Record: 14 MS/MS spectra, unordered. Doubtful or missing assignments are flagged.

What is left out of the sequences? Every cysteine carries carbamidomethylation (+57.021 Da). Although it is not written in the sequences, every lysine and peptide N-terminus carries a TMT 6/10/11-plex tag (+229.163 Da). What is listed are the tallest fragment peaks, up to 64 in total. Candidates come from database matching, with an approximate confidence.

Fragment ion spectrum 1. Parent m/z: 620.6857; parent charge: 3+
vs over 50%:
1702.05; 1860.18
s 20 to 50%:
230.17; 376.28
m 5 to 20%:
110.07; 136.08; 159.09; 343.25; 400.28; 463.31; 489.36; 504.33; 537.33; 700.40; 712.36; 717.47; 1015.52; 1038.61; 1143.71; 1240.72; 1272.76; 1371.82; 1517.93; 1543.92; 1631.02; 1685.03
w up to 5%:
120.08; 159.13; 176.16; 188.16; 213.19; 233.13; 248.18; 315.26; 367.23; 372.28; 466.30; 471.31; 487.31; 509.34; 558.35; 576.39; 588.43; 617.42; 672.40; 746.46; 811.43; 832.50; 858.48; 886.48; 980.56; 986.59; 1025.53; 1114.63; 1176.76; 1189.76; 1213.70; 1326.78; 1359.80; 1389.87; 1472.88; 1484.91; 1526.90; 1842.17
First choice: GIHYWEVELQK (near certain, 98%)
Formula: C82[13C]8H136N18[15N]2O22; Share of listed intensity explained: 29%; Bonds covered: 9 of 10; Taxon: Homo sapiens; Measured neutral mass: 1859.035 Da; Order taken from the database: G1-I2
Fragment annotation:
230.17 → whole tag
376.28 → y1
537.33 → b3
1015.52 → b6
700.40 → b4
400.28 → b2
136.08 → imm(Y)
159.09 → imm(W)
504.33 → y2
110.07 → imm(H)
617.42 → y3
672.40 → a4
886.48 → b5
746.46 → y4
509.34 → a3
372.28 → a2
487.31 → y2-NH3
858.48 → a5

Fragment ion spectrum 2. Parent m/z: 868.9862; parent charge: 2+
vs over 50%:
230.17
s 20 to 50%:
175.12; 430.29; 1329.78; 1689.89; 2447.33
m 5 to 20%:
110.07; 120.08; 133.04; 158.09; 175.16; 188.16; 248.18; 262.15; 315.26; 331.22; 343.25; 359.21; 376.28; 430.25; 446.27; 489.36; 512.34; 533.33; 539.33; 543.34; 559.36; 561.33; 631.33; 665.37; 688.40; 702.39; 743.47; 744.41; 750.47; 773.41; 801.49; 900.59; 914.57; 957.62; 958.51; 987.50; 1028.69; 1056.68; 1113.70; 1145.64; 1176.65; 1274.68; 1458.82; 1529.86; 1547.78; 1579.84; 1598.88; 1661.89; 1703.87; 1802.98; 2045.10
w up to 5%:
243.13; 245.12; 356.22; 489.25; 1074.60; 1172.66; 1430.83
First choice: ISMPDVDFNLK (near certain, 99%)
Formula: C73[13C]8H131N15[15N]2O22S; Share of listed intensity explained: 30%; Bonds covered: 7 of 10; Taxon: Homo sapiens; Measured neutral mass: 1735.958 Da; Order taken from the database: P4-D5, V6-D7, F8-N9
Fragment annotation:
230.17 → whole tag
430.29 → b2
376.28 → y1
343.25 → b1
315.26 → a1
561.33 → b3
750.47 → y4
1176.65 → y8
120.08 → imm(F)
773.41 → b5
489.36 → y2
987.50 → b7
533.33 → a3

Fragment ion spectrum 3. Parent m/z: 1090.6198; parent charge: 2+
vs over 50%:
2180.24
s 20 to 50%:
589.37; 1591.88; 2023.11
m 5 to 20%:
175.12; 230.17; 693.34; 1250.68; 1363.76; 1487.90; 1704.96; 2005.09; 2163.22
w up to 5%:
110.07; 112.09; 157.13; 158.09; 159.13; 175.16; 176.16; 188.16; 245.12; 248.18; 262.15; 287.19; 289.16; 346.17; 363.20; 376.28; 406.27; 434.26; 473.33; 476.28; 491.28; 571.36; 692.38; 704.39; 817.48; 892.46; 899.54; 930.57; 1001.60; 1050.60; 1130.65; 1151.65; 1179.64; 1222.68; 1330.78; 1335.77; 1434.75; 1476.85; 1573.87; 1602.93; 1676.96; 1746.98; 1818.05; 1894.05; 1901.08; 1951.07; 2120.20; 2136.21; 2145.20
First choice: GFGSDKEAILDIITSR (near certain, 99%)
Formula: C91[13C]8H164N22[15N]2O30; Share of listed intensity explained: 79%; Bonds covered: 15 of 15; Taxon: Homo sapiens; Measured neutral mass: 2179.225 Da; Order taken from the database: none
Fragment annotation:
2180.24 → parent
1591.88 → b11
589.37 → y5
1487.90 → y11
230.17 → whole tag
693.34 → b5
1704.96 → b12
175.12 → y1
1363.76 → b9
1250.68 → b8
1179.64 → b7
1001.60 → y9
1818.05 → b13
1476.85 → b10
287.19 → b1
363.20 → y3
1894.05 → y15
406.27 → a2
1746.98 → y14
476.28 → y4
704.39 → y6
434.26 → b2
346.17 → y3-NH3
262.15 → y2
817.48 → y7
1335.77 → a9
1901.08 → b14-H2O
1130.65 → y10
1151.65 → a7
930.57 → y8
491.28 → b3
158.09 → y1-NH3
1222.68 → a8
245.12 → y2-NH3
1676.96 → a12
1050.60 → b6
1573.87 → b11-H2O
1602.93 → y12
112.09 → imm(R-NH3)
571.36 → y5-H2O

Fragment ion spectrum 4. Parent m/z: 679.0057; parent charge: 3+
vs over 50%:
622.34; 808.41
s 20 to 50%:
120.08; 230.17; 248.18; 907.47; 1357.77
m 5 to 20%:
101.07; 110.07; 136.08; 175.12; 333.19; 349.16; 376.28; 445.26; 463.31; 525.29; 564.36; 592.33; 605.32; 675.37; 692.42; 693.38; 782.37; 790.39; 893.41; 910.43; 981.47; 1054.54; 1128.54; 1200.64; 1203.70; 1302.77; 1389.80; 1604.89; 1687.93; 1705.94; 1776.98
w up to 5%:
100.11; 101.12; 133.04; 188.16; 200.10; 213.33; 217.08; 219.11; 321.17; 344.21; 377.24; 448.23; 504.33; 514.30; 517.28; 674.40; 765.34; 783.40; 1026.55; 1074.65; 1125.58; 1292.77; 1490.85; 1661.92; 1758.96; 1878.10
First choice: GGTFTDVFAQCPGGHVR (near certain, 99%)
Formula: C86[13C]4H136N25[15N]O26S; Share of listed intensity explained: 66%; Bonds covered: 12 of 16; Taxon: Homo sapiens; Measured neutral mass: 2033.995 Da; Order taken from the database: G1-G2, G13-V16
Fragment annotation:
808.41 → b6
622.34 → y6
120.08 → imm(F)
230.17 → whole tag
907.47 → b7
782.37 → y7
445.26 → b3
981.47 → y9
592.33 → b4
110.07 → imm(H)
175.12 → y1
910.43 → y8
675.37 → b5-H2O
1128.54 → y10
101.07 → imm(Q)
693.38 → b5
525.29 → y5
605.32 → y6-NH3
790.39 → b6-H2O
1054.54 → b8
349.16 → internal PGGH
893.41 → y8-NH3
200.10 → internal AQ
133.04 → imm(C(cam))
448.23 → internal PGGHV
217.08 → internal TD
344.21 → b2
765.34 → y7-NH3
1125.58 → b9
219.11 → internal FA
1026.55 → a8

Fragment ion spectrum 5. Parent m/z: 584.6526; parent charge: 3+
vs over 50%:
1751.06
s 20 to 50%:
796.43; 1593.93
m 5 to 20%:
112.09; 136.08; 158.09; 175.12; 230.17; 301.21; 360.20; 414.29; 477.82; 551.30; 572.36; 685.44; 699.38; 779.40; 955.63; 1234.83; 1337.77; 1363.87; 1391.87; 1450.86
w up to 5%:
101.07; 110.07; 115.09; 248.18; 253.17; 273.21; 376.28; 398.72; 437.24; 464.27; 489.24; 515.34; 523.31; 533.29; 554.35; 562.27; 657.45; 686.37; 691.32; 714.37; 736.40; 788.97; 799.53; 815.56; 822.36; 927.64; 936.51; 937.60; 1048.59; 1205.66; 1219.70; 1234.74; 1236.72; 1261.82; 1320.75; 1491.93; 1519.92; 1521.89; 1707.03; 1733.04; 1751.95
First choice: LRNELAAYLCGSR (toss-up, 60%)
Measured neutral mass: 1750.936 Da
Fragment annotation:
230.17 → whole tag
175.12 → y1
136.08 → imm(Y)
112.09 → imm(R-NH3)
158.09 → y1-NH3
1751.95 → parent

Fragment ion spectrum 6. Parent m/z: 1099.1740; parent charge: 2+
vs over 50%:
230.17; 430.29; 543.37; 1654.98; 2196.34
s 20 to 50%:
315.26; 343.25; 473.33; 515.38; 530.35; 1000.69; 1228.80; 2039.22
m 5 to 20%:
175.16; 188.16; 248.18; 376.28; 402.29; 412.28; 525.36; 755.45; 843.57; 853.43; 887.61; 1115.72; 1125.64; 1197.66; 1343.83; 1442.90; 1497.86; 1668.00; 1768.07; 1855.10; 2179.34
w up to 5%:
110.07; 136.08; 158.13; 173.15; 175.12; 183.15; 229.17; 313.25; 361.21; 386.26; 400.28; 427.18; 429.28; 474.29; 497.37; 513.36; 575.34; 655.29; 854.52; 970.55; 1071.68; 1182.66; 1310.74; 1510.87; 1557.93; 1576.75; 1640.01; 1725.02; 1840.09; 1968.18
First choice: ISIPDVDLDLKGPK (near certain, 99%)
Formula: C92[13C]12H176N19[15N]3O28; Share of listed intensity explained: 75%; Bonds covered: 13 of 13; Taxon: Homo sapiens; Measured neutral mass: 2196.333 Da; Order taken from the database: none
Fragment annotation:
430.29 → b2
230.17 → whole tag
1654.98 → y11
543.37 → b3
343.25 → b1
1000.69 → y5
515.38 → a3
530.35 → y3
315.26 → a1
1228.80 → y7
473.33 → y2
1442.90 → y9
755.45 → b5
525.36 → b3-H2O
887.61 → y4
1197.66 → b9
1855.10 → y13
412.28 → b2-H2O
376.28 → y1
1668.00 → b11
1343.83 → y8
1115.72 → y6
402.29 → a2
1768.07 → y12
1725.02 → b12
854.52 → b6
427.18 → internal PDVD
655.29 → internal PDVDLD
1310.74 → b10
1557.93 → y10
1640.01 → a11

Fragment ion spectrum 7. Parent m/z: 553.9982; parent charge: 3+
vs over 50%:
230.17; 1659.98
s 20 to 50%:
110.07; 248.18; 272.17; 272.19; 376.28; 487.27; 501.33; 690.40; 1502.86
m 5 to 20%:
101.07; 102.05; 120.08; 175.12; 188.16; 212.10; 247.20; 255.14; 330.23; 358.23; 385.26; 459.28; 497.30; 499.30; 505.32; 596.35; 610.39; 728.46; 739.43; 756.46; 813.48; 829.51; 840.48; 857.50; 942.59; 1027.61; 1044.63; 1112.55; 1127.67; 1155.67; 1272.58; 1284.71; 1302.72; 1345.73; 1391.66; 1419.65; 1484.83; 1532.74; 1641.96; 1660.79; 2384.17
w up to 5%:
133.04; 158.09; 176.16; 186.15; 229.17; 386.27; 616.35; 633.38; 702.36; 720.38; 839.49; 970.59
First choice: RQLETLGQEK (near certain, 99%)
Formula: C66[13C]8H128N18[15N]2O22; Share of listed intensity explained: 46%; Bonds covered: 7 of 9; Taxon: Homo sapiens; Measured neutral mass: 1658.973 Da; Order taken from the database: Q2-E4
Fragment annotation:
230.17 → whole tag
1659.98 → parent
376.28 → y1
690.40 → y4
756.46 → b4
829.51 → a5
505.32 → y2
857.50 → b5
942.59 → a6
102.05 → imm(E)
728.46 → a4
1027.61 → b7
497.30 → b2-NH3
1284.71 → b9
101.07 → imm(Q)
1127.67 → a8
610.39 → b3-NH3
840.48 → b5-NH3
739.43 → b4-NH3
1155.67 → b8
633.38 → y3
970.59 → b6
839.49 → b5-H2O
616.35 → y3-NH3
386.27 → b1

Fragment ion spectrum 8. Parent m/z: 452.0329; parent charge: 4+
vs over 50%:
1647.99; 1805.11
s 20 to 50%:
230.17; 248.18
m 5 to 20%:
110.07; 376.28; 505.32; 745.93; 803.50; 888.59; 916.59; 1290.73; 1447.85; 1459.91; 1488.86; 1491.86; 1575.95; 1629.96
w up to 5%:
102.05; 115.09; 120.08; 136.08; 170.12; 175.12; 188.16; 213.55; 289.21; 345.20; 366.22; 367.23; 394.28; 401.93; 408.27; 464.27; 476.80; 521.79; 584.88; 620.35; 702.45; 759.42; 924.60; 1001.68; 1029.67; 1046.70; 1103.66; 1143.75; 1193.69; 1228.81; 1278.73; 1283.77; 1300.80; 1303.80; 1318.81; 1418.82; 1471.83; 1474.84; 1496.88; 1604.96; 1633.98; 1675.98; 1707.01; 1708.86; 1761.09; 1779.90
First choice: DKTLLRDEK (very likely, 90%)
Formula: C71[13C]12H144N17[15N]3O23; Share of listed intensity explained: 40%; Bonds covered: 8 of 8; Taxon: Homo sapiens; Measured neutral mass: 1804.102 Da; Order taken from the database: none
Fragment annotation:
1805.11 → parent
230.17 → whole tag
376.28 → y1
916.59 → b4
803.50 → b3
888.59 → a4
505.32 → y2
620.35 → y3
1300.80 → b7
1283.77 → b7-NH3
1029.67 → b5
759.42 → y4-NH3
345.20 → b1
1103.66 → y7
102.05 → imm(E)
702.45 → b2
1001.68 → a5
584.88 → b6-NH3++

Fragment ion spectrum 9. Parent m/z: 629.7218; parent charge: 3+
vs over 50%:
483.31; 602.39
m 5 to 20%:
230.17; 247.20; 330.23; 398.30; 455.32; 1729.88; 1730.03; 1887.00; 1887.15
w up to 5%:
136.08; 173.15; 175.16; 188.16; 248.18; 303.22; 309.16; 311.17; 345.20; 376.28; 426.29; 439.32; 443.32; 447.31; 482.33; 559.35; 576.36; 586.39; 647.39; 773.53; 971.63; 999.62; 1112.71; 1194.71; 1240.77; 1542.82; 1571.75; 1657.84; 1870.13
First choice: VKSPELQAEAK (very likely, 90%)
Formula: C76[13C]12H150N17[15N]3O24; Share of listed intensity explained: 15%; Bonds covered: 7 of 10; Taxon: Homo sapiens; Measured neutral mass: 1886.144 Da; Order taken from the database: V1-S3, P4-E5
Fragment annotation:
230.17 → whole tag
1887.15 → parent
999.62 → b5
376.28 → y1
1240.77 → b7
447.31 → y2
647.39 → y4
1112.71 → b6
971.63 → a5
576.36 → y3
773.53 → b3

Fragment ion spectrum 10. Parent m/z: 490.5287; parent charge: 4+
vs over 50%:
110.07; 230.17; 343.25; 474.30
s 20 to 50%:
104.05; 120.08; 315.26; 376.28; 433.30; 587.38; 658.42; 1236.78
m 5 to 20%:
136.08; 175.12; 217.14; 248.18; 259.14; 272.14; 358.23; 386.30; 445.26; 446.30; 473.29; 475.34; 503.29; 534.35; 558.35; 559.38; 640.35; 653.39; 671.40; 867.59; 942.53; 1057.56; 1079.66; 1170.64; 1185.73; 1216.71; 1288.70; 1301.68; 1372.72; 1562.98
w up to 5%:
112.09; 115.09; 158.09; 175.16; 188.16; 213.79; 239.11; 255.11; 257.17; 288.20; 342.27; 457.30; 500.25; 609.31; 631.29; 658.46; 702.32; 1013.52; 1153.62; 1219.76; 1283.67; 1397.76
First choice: IMIAMLDRDHTGK (near certain, 99%)
Formula: C79[13C]8H149N21[15N]2O23S2; Share of listed intensity explained: 69%; Bonds covered: 11 of 12; Taxon: Homo sapiens; Measured neutral mass: 1958.086 Da; Order taken from the database: R8-D9
Fragment annotation:
343.25 → b1
474.30 → b2
230.17 → whole tag
110.07 → imm(H)
376.28 → y1
315.26 → a1
587.38 → b3
433.30 → y2
104.05 → imm(M)
658.42 → b4
534.35 → y3
1170.64 → y8
1301.68 → y9
1288.70 → b9
446.30 → a2
559.38 → a3
942.53 → y6
1372.72 → y10
653.39 → y4-H2O
1057.56 → y7
671.40 → y4
272.14 → internal DR
112.09 → imm(R-NH3)
500.25 → internal LDRD
1153.62 → y8-NH3
1283.67 → y9-H2O
239.11 → internal HT

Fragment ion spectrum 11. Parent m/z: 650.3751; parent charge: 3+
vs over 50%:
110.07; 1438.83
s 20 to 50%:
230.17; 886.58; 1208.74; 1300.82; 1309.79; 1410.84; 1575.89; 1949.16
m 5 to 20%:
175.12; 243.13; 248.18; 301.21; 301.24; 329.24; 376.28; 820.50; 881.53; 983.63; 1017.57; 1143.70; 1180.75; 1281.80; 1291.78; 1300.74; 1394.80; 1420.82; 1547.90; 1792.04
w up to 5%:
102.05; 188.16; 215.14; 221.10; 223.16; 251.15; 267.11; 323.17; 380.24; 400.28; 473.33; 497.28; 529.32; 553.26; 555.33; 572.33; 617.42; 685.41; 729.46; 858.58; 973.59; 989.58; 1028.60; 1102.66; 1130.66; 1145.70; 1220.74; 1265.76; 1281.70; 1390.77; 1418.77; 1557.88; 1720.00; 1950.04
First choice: AVEKPPQTEHIEL (near certain, 99%)
Formula: C82[13C]8H147N19[15N]2O26; Share of listed intensity explained: 65%; Bonds covered: 9 of 12; Taxon: Homo sapiens; Measured neutral mass: 1948.103 Da; Order taken from the database: P6-Q7, I11-L13
Fragment annotation:
1438.83 → b9
110.07 → imm(H)
886.58 → b4
230.17 → whole tag
1410.84 → a9
1575.89 → b10
1309.79 → b8
1208.74 → b7
1547.90 → a10
1291.78 → b8-H2O
243.13 → y2-H2O
983.63 → b5
1281.80 → a8
1180.75 → a7
301.21 → b1
223.16 → internal HI-CO
529.32 → b3
251.15 → internal HI
400.28 → b2
1557.88 → b10-H2O
858.58 → a4
553.26 → internal PPQTE
102.05 → imm(E)
267.11 → internal EH
323.17 → internal PPQ

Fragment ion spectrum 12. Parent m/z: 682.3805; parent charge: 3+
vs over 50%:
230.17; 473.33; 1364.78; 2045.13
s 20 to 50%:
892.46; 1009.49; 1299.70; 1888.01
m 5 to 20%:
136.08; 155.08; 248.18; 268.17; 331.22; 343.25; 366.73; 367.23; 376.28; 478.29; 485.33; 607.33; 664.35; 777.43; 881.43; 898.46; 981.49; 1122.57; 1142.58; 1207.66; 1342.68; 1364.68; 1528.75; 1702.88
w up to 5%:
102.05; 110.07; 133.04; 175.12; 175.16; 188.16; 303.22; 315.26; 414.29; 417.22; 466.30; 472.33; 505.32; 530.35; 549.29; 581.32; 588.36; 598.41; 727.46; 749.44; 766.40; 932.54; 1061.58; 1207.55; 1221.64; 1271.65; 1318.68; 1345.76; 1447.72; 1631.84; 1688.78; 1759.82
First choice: LAALEQEEAEAREK (very likely, 90%)
Formula: C82[13C]8H151N21[15N]2O30; Share of listed intensity explained: 25%; Bonds covered: 10 of 13; Taxon: Homo sapiens; Measured neutral mass: 2044.120 Da; Order taken from the database: Q6-E7, A9-E10, A11-R12
Fragment annotation:
230.17 → whole tag
2045.13 → parent
376.28 → y1
485.33 → b3
343.25 → b1
1702.88 → y13
366.73 → y4++
1061.58 → y7
598.41 → b4
1631.84 → y12
315.26 → a1
727.46 → b5
505.32 → y2
932.54 → y6
414.29 → b2
1447.72 → y10
1318.68 → y9
102.05 → imm(E)

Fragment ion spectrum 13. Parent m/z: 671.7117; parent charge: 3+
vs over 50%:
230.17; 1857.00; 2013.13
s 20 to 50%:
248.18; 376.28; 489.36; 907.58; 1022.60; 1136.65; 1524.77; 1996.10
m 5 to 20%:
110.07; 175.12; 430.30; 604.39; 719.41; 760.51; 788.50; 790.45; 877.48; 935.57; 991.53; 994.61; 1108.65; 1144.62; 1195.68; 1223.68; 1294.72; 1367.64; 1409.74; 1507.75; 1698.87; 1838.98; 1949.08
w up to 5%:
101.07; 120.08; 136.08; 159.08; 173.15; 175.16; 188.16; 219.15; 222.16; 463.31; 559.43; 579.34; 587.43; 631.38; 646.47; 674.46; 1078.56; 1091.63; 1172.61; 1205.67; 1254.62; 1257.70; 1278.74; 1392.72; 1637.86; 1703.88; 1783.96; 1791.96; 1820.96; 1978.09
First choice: KSNFSNSADDIK (near certain, 99%)
Formula: C79[13C]12H148N19[15N]3O28; Share of listed intensity explained: 68%; Bonds covered: 11 of 11; Taxon: Homo sapiens; Measured neutral mass: 2012.113 Da; Order taken from the database: none
Fragment annotation:
2013.13 → parent
230.17 → whole tag
1524.77 → b10
489.36 → y2
376.28 → y1
1136.65 → b6
907.58 → a4
1022.60 → b5
788.50 → b3
1409.74 → b9
604.39 → y3
1223.68 → b7
935.57 → b4
1195.68 → a7
719.41 → y4
994.61 → a5
1108.65 → a6
760.51 → a3
1507.75 → b10-NH3
790.45 → y5
877.48 → y6
1294.72 → b8
991.53 → y7
559.43 → a1
1078.56 → y8
1205.67 → b7-H2O
587.43 → b1
120.08 → imm(F)
674.46 → b2
1637.86 → b11
1392.72 → b9-NH3
159.08 → internal SA
646.47 → a2

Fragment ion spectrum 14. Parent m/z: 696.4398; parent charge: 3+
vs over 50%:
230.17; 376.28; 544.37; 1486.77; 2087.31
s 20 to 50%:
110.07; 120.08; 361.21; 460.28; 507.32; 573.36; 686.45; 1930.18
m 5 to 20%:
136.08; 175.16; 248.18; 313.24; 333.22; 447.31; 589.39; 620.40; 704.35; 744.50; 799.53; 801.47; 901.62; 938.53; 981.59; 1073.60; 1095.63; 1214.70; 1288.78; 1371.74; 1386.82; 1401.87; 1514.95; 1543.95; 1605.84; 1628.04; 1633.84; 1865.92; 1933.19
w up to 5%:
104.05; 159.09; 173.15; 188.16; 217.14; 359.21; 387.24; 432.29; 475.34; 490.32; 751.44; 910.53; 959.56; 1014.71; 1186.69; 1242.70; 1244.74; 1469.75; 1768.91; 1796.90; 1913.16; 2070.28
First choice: MVILLCNLKPAK (near certain, 99%)
Formula: C87[13C]12H174N19[15N]3O21S2; Share of listed intensity explained: 55%; Bonds covered: 11 of 11; Taxon: Homo sapiens; Measured neutral mass: 2086.298 Da; Order taken from the database: none
Fragment annotation:
230.17 → whole tag
2087.31 → parent
544.37 → y3
376.28 → y1
573.36 → b3
460.28 → b2
361.21 → b1
686.45 → b4
1543.95 → b9
1514.95 → y9
799.53 → b5
901.62 → y4
333.22 → a1
1288.78 → y7
1401.87 → y8
1628.04 → y10
447.31 → y2
1073.60 → b7
432.29 → a2
1014.71 → y5
104.05 → imm(M)
959.56 → b6
1186.69 → b8

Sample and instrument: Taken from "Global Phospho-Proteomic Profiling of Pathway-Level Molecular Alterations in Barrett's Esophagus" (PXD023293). This sample is of Homo sapiens origin. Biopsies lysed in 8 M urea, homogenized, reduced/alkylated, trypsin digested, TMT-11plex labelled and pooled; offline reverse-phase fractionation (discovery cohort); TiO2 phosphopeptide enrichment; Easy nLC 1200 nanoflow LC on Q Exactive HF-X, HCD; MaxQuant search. Proteolytic enzyme: trypsin. Acquisition was done on Q Exactive HF-X. Peaks come from MaxQuant's processed lists, in which most multiply charged fragments are given as 1+.